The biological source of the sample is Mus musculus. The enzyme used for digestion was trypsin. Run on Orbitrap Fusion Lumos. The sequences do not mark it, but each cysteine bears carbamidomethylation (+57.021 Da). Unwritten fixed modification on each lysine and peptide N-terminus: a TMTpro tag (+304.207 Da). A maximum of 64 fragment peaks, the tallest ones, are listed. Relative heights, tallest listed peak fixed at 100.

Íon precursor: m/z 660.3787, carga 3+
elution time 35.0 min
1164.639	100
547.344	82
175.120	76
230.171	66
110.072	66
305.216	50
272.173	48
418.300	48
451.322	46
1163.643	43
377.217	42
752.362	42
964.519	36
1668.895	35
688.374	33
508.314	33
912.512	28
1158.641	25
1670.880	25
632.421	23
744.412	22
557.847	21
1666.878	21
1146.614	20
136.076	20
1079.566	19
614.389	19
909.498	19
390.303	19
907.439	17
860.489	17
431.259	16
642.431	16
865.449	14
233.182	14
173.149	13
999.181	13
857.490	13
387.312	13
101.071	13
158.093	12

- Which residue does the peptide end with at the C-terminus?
  Arginine (R).

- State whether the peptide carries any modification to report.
  The answer is no.

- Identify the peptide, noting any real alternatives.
  YKDVLPYDTTR
Estimated confidence: 0.99

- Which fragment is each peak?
  136.08 imm(Y); 158.09 y1-17; 175.12 y1; 305.22 whole tag; 377.22 y3; 508.31 b3^2; 557.85 b4^2; 614.39 b5^2; 752.36 y6; 865.45 y7; 964.52 y8